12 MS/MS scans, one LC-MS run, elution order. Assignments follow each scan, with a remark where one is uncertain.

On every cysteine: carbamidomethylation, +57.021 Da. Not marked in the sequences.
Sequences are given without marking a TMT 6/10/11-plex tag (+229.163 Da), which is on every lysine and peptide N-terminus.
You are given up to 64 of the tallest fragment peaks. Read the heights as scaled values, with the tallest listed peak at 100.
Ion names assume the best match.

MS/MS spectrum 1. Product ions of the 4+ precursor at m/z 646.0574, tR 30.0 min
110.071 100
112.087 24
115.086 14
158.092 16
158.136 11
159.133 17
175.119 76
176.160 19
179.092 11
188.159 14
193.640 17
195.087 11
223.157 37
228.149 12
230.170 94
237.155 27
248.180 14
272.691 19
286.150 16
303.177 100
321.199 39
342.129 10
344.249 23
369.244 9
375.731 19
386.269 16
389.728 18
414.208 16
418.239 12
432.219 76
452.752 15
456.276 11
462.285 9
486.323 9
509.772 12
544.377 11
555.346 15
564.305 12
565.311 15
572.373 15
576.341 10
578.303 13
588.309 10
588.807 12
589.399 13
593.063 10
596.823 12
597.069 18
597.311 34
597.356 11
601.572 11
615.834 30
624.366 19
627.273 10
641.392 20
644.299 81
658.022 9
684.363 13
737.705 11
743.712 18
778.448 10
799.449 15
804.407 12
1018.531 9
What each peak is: 175.119 is y1+, 303.177 is y2+, 432.219 is y3+, 644.299 is y5+, 565.311 is y7++, 615.834 is y8++, 684.363 is y9++, 386.269 is b1+, 193.640 is b1++, 237.155 is b2++, 572.373 is b3+, 158.092 is y1-NH3+, 286.150 is y2-NH3+, 414.208 is y3-H2O+, 627.273 is y5-NH3+, 804.407 is y12-H3PO4++, 456.276 is b2-NH3+, 228.149 is b2-H2O++, 555.346 is b3-NH3+, 641.392 is b4-H3PO4+, 321.199 is b4-H3PO4++, 778.448 is b5-H3PO4+, 389.728 is b5-H3PO4++, 418.239 is b6-H3PO4++, 544.377 is a3+, 195.087 is internal HG, 342.129 is internal PDE, 486.323 is internal QK, 110.071 is H immonium, 112.087 is R-NH3 immonium, 230.170 is whole tag
ID: RSVS[+79.9663]HGS[+79.9663]NHTQKPDEQR (prob. 95%)
Elemental formula: C94[13C]8H169N33[15N]2O39P2 | Precursor error: +0.1 ppm | Share of listed intensity explained: 65% | Protein: Protein PRRC2C (PRRC2C, Q9Y520) | Observed mass: 2580.200 Da | Order not shown by the fragments: S4-N8, Q11-K12, P13-D14

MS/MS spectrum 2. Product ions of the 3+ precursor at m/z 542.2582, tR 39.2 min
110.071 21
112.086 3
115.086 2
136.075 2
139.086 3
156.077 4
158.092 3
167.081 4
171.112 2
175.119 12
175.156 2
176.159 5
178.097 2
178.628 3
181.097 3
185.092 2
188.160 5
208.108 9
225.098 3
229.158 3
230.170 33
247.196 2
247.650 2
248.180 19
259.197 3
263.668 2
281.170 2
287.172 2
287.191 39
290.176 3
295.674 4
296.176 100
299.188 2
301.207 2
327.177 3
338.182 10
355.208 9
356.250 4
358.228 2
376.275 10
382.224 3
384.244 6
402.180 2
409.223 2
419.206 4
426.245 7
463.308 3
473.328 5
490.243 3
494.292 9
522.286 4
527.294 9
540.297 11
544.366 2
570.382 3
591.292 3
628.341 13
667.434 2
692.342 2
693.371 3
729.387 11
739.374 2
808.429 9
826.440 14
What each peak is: 175.119 is y1+, 419.206 is y3+, 490.243 is y4+, 591.292 is y5+, 692.342 is y6+, 287.191 is b1+, 384.244 is b2+, 158.092 is y1-NH3+, 355.208 is y3-CH4SO+, 402.180 is y3-NH3+, 426.245 is y4-CH4SO+, 527.294 is y5-CH4SO+, 628.341 is y6-CH4SO+, 729.387 is y7-CH4SO+, 826.440 is y8-CH4SO+, 540.297 is b4-H3PO4+, 259.197 is a1+, 356.250 is a2+, 112.086 is R-NH3 immonium, 230.170 is whole tag
ID: GPSS[+79.9663]PPTTTAPM[+15.9949]R (prob. 70%); GPSSPPT[+79.9663]TTAPM[+15.9949]R (prob. 15%); GPS[+79.9663]SPPTTTAPM[+15.9949]R (prob. 10%)
Protein: DNA helicase MCM9 (MCM9, Q9NXL9) | Observed mass: 1623.753 Da

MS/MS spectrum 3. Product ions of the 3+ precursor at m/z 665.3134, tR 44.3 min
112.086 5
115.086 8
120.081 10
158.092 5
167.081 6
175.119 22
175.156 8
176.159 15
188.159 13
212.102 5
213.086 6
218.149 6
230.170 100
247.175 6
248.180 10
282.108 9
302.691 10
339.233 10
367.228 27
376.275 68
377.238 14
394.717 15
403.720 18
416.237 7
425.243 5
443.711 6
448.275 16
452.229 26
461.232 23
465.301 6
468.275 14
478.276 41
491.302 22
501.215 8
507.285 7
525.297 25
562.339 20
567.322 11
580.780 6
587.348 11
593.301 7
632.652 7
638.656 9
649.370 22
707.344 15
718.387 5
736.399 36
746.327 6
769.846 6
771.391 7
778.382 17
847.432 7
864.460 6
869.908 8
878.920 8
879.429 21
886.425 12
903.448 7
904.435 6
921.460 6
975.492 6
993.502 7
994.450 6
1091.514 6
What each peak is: 376.275 is y1+, 491.302 is y2+, 562.339 is y3+, 649.370 is y4+, 736.399 is y5+, 864.460 is y6+, 993.502 is y7+, 377.238 is b1+, 448.275 is b2+, 302.691 is b3++, 501.215 is b6++, 718.387 is y5-H2O+, 847.432 is y6-NH3+, 975.492 is y7-H2O+, 587.348 is b3-NH3+, 394.717 is b5-H3PO4++, 903.448 is b6-H3PO4+, 452.229 is b6-H3PO4++, 580.780 is b8-H3PO4++, 632.652 is precursor-H3PO4+++, 112.086 is R-NH3 immonium, 120.081 is F immonium, 230.170 is whole tag
ID: FARS[+79.9663]DDEQSSADK (prob. 99%)
Elemental formula: C74[13C]8H131N20[15N]2O33P | Precursor error: -0.6 ppm | Share of listed intensity explained: 49% | Protein: Aryl hydrocarbon receptor nuclear translocator (ARNT, P27540) | Observed mass: 1992.918 Da | Order not shown by the fragments: S4-D6

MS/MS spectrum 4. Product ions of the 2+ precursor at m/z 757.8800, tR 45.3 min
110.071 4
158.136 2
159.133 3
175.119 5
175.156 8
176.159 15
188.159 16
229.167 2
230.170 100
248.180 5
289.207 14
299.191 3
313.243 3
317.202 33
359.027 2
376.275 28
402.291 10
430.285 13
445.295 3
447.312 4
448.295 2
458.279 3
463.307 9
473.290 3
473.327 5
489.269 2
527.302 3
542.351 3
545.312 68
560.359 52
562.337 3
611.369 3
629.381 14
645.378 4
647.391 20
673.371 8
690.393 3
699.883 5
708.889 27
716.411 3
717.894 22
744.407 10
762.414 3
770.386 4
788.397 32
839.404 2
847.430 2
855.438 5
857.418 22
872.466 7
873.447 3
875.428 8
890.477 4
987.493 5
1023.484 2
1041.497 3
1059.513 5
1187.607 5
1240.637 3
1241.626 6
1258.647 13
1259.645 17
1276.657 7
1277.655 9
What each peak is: 376.275 is y1+, 463.307 is y2+, 560.359 is y3+, 317.202 is b1+, 430.285 is b2+, 545.312 is b3+, 673.371 is b4+, 788.397 is b5+, 445.295 is y2-H2O+, 542.351 is y3-H2O+, 629.381 is y4-H3PO4+, 744.407 is y5-H3PO4+, 872.466 is y6-H3PO4+, 987.493 is y7-H3PO4+, 527.302 is b3-H2O+, 770.386 is b5-H2O+, 857.418 is b6-H3PO4+, 1041.497 is b8-H3PO4+, 289.207 is a1+, 402.291 is a2+, 645.378 is a4+, 708.889 is precursor-H3PO4++, 230.170 is whole tag
ID: SLDQDS[+79.9663]PSK (prob. 99%)
Elemental formula: C55[13C]8H106N13[15N]2O25P | Precursor error: +1.5 ppm | Share of listed intensity explained: 66% | Protein: Bridge-like lipid transfer protein family member 1 (BLTP1, Q2LD37) | Observed mass: 1513.745 Da | Order not shown by the fragments: none

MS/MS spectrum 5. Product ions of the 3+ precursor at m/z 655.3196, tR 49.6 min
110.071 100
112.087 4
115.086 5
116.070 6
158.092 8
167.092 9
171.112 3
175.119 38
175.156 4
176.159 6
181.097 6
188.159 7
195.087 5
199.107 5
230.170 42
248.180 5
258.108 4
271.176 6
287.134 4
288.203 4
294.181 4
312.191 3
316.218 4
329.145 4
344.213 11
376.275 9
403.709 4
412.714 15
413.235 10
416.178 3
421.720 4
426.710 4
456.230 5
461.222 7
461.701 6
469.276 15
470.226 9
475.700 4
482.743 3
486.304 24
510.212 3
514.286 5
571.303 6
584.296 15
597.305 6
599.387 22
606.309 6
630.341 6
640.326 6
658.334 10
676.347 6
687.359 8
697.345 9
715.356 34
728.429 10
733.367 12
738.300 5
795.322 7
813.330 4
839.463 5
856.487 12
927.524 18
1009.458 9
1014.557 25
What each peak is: 175.119 is y1+, 288.203 is y2+, 486.304 is y4+, 599.387 is y5+, 728.429 is y6+, 856.487 is y7+, 927.524 is y8+, 1014.557 is y9+, 344.213 is b1+, 813.330 is b6+, 475.700 is b7++, 158.092 is y1-NH3+, 271.176 is y2-NH3+, 469.276 is y4-NH3+, 839.463 is y7-NH3+, 413.235 is b2-H3PO4+, 514.286 is b3-H3PO4+, 571.303 is b4-H3PO4+, 658.334 is b5-H3PO4+, 738.300 is b5-H2O+, 715.356 is b6-H3PO4+, 795.322 is b6-H2O+, 426.710 is b7-H3PO4++, 470.226 is b8-H3PO4++, 510.212 is b8-H2O++, 316.218 is a1+, 167.092 is internal GH-CO, 171.112 is internal PT-CO, 181.097 is internal PT-H2O, 195.087 is internal GH, 199.107 is internal PT, 258.108 is internal QE, 287.134 is internal SAQ, 294.181 is internal LPT-H2O, 312.191 is internal LPT, 329.145 is internal AQE, 416.178 is internal SAQE, 110.071 is H immonium, 112.087 is R-NH3 immonium, 230.170 is whole tag
ID: NS[+79.9663]TGSGHSAQELPTIR (prob. 80%); NST[+79.9663]GSGHSAQELPTIR (prob. 15%)
Protein: Unconventional prefoldin RPB5 interactor 1 (URI1, O94763) | Observed mass: 1962.937 Da

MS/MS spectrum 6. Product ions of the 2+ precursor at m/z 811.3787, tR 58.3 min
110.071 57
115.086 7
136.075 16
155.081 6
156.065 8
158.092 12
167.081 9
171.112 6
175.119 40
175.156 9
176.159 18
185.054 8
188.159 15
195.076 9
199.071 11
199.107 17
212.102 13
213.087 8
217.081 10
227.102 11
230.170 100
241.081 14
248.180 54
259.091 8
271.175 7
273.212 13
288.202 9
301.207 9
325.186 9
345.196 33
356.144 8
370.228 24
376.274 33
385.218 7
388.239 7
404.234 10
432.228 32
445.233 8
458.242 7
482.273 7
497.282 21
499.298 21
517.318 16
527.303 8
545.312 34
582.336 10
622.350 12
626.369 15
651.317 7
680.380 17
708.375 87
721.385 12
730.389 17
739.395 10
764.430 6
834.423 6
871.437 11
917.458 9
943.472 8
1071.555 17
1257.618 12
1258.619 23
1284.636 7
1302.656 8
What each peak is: 175.119 is y1+, 288.202 is y2+, 499.298 is y4+, 345.196 is b1+, 432.228 is b2+, 545.312 is b3+, 708.375 is b4+, 158.092 is y1-NH3+, 271.175 is y2-NH3+, 385.218 is y3-NH3+, 482.273 is y4-NH3+, 582.336 is y5-CH4SO+, 527.303 is b3-H2O+, 404.234 is a2+, 517.318 is a3+, 680.380 is a4+, 325.186 is internal PNL, 136.075 is Y immonium, 230.170 is whole tag
ID: DSLYTS[+79.9663]M[+15.9949]PNLR (prob. 70%); DSLYT[+79.9663]SM[+15.9949]PNLR (prob. 20%)
Protein: Adhesion G protein-coupled receptor L2 (ADGRL2, O95490) | Observed mass: 1620.743 Da

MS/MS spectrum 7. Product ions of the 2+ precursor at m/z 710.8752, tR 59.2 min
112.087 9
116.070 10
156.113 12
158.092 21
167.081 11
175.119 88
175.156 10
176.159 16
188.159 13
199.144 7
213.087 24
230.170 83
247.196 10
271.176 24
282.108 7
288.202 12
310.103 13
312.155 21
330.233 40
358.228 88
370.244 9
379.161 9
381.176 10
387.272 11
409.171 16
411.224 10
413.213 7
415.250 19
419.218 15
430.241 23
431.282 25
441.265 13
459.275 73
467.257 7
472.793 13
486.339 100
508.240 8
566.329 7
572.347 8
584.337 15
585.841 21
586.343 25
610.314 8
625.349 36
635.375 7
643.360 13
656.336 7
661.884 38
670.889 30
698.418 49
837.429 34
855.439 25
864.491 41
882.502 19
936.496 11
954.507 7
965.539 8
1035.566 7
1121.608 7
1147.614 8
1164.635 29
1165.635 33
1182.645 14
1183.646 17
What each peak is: 175.119 is y1+, 288.202 is y2+, 387.272 is y3+, 486.339 is y4+, 698.418 is y6+, 358.228 is b1+, 459.275 is b2+, 158.092 is y1-NH3+, 271.176 is y2-NH3+, 370.244 is y3-NH3+, 584.337 is y5-NH3+, 864.491 is y8-H3PO4+, 965.539 is y9-H3PO4+, 441.265 is b2-H2O+, 625.349 is b4-H3PO4+, 837.429 is b6-H3PO4+, 936.496 is b7-H3PO4+, 1035.566 is b8-H3PO4+, 330.233 is a1+, 431.282 is a2+, 661.884 is precursor-H3PO4++, 199.144 is internal VV, 213.087 is internal PD, 312.155 is internal PDV, 411.224 is internal PDVV, 112.087 is R-NH3 immonium, 230.170 is whole tag
ID: QTPS[+79.9663]PDVVLR (prob. 95%)
Elemental formula: C56[13C]4H103N15[15N]O21P | Precursor error: +2.3 ppm | Share of listed intensity explained: 64% | Protein: LIM and calponin homology domains-containing protein 1 (LIMCH1, Q9UPQ0) | Observed mass: 1419.736 Da | Order not shown by the fragments: P3-S4, P5-D6

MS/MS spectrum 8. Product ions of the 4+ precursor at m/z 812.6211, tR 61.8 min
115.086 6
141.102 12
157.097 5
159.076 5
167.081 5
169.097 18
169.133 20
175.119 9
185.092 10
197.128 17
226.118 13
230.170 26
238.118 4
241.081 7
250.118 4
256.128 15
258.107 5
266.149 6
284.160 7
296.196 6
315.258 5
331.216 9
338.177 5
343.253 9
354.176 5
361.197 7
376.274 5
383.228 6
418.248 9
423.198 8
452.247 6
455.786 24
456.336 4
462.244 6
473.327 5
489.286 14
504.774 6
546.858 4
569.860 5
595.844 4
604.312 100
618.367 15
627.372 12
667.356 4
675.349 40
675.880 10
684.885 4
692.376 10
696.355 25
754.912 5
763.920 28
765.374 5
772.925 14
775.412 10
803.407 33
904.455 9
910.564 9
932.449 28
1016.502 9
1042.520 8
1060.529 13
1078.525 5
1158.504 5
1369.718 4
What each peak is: 175.119 is y1+, 361.197 is y2+, 462.244 is y3+, 696.355 is y5+, 1158.504 is y9+, 331.216 is b1+, 418.248 is b2+, 489.286 is b3+, 604.312 is b4+, 675.349 is b5+, 803.407 is b6+, 932.449 is b7+, 765.374 is y6-H3PO4+, 1060.529 is y9-H3PO4+, 775.412 is a6+, 904.455 is a7+, 141.102 is internal PA-CO, 157.097 is internal SP-CO, 159.076 is internal SA, 167.081 is internal SP-H2O, 169.097 is internal PA, 169.133 is internal PV-CO, 185.092 is internal SP, 197.128 is internal PV, 226.118 is internal PQ, 238.118 is internal PAS-H2O, 256.128 is internal PAS, 258.107 is internal QE, 266.149 is internal SPV-H2O, 284.160 is internal SPV, 296.196 is internal PVV, 354.176 is internal PQQ, 383.228 is internal SPVV, 452.247 is internal PASPV, 230.170 is whole tag
ID: TSADAQEPASPVVSPQQS[+79.9663]PPTS[+79.9663]PHTWR (prob. 65%); TSADAQEPAS[+79.9663]PVVSPQQSPPTS[+79.9663]PHTWR (prob. 15%); TSADAQEPASPVVS[+79.9663]PQQSPPTS[+79.9663]PHTWR (prob. 15%)
Protein: RalBP1-associated Eps domain-containing protein 1 (REPS1, Q96D71) | Observed mass: 3246.455 Da

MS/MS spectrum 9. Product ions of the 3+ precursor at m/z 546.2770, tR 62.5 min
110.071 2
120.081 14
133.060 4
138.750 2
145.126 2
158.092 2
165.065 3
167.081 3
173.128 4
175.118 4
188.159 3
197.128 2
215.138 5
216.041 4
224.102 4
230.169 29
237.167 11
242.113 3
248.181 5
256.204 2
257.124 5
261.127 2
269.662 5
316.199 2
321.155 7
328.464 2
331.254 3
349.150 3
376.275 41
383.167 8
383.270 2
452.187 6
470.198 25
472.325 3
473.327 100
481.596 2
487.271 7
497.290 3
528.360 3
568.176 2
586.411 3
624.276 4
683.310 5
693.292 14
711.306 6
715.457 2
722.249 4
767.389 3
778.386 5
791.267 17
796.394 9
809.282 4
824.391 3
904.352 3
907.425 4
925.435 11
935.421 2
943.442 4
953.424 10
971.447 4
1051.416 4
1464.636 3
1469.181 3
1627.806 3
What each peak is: 376.275 is y1+, 473.327 is y2+, 237.167 is y2++, 586.411 is y3+, 1051.416 is b6+, 230.169 is whole tag
ID: M[+15.9949]LLS[+79.9663]S[+79.9663]NIPK (prob. 90%)
Elemental formula: C60[13C]8H121N13[15N]2O24P2S | Precursor error: -1.4 ppm | Share of listed intensity explained: 40% | Observed mass: 1635.809 Da | Order not shown by the fragments: M1-N6

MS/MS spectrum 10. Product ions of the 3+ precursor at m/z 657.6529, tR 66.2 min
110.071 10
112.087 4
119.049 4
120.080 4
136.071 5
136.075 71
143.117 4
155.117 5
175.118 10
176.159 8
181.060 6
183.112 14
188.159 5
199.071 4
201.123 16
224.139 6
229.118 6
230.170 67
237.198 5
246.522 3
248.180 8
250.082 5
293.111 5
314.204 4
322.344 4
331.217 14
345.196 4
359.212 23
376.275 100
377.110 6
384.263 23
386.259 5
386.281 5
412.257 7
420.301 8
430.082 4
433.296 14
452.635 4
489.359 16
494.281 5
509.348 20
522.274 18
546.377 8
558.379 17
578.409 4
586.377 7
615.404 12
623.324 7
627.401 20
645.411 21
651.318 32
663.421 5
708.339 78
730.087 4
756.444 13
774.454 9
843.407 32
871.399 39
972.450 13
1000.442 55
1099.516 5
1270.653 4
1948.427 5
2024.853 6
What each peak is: 376.275 is y1+, 489.359 is y2+, 359.212 is b1+, 522.274 is b2+, 651.318 is b3+, 708.339 is b4+, 871.399 is b5+, 1000.442 is b6+, 1099.516 is b7+, 558.379 is y3-H3PO4+, 645.411 is y4-H3PO4+, 774.454 is y5-H3PO4+, 331.217 is a1+, 494.281 is a2+, 623.324 is a3+, 843.407 is a5+, 972.450 is a6+, 201.123 is internal EV-CO, 229.118 is internal EV, 293.111 is internal YE, 136.075 is Y immonium, 230.170 is whole tag
ID: EYEGYEVESS[+79.9663]LK (prob. 85%); EYEGYEVES[+79.9663]SLK (prob. 15%)
Elemental formula: C79[13C]8H134N15[15N]2O32P | Precursor error: +2.1 ppm | Share of listed intensity explained: 68% | Observed mass: 1969.937 Da | Order not shown by the fragments: E8-S10

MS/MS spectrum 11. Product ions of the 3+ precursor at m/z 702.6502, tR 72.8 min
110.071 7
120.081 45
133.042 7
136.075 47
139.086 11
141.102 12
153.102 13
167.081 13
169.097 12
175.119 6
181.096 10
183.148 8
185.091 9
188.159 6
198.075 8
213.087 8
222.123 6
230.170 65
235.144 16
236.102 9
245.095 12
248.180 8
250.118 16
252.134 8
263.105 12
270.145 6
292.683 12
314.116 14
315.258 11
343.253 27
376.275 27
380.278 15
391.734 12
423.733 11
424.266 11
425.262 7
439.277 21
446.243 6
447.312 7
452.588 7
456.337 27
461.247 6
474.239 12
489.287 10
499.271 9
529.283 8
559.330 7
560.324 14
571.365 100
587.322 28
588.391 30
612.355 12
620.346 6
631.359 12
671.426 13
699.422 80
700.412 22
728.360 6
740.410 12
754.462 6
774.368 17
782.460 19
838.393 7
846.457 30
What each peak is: 343.253 is b1+, 456.337 is b2+, 571.365 is b3+, 699.422 is b4+, 846.457 is b5+, 782.460 is b5-CH4SO+, 315.258 is a1+, 671.426 is a4+, 136.075 is Y immonium, 230.170 is whole tag
ID: ILDQM[+15.9949]PAT[+79.9663]PSSPM[+15.9949]YVD (prob. 40%); ILDQM[+15.9949]PATPSS[+79.9663]PM[+15.9949]YVD (prob. 35%); ILDQM[+15.9949]PATPSSPM[+15.9949]Y[+79.9663]VD (prob. 5%); ILDQM[+15.9949]PATPS[+79.9663]SPM[+15.9949]YVD (prob. 5%)
Protein: Dual specificity mitogen-activated protein kinase kinase 4 (MAP2K4, P45985) | Observed mass: 2104.929 Da

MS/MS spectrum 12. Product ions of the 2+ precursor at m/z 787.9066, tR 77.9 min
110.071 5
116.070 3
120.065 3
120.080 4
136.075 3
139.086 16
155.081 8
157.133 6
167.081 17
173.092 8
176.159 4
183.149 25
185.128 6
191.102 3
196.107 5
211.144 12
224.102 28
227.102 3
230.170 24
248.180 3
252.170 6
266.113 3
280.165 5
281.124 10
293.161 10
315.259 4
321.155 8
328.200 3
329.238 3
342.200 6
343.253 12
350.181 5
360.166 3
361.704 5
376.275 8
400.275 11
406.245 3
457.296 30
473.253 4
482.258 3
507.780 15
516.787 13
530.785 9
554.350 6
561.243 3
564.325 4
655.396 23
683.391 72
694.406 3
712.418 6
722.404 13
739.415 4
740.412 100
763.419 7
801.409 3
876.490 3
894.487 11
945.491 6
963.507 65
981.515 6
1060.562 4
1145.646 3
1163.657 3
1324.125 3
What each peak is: 120.065 is y1+, 191.102 is y2+, 343.253 is b1+, 400.275 is b2+, 457.296 is b3+, 554.350 is b4+, 683.391 is b5+, 740.412 is b6+, 894.487 is b8+, 173.092 is y2-H2O+, 722.404 is b6-H2O+, 963.507 is b9-H3PO4+, 1060.562 is b10-H3PO4+, 315.259 is a1+, 655.396 is a5+, 712.418 is a6+, 155.081 is internal GP, 157.133 is internal LA-CO, 183.149 is internal PL-CO, 185.128 is internal LA, 211.144 is internal PL, 227.102 is internal PE, 230.170 is whole tag
ID: LGGPEGPGS[+79.9663]PLLAT (prob. 99%)
Elemental formula: C64[13C]4H113N15[15N]O24P | Precursor error: +1.9 ppm | Share of listed intensity explained: 64% | Protein: INO80 complex subunit B (INO80B, Q9C086) | Observed mass: 1573.799 Da | Order not shown by the fragments: P7-G8, S9-L12

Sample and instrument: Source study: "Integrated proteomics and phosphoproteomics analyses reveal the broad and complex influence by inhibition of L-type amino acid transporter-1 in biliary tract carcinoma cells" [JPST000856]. Source species: Homo sapiens. Experimental condition: strain: KKU-100; material: biliary tract cancer cells; extract: IMAC phosphopeptide enrichment. The proteins were cleaved with trypsin. Note that the instrument was Q Exactive.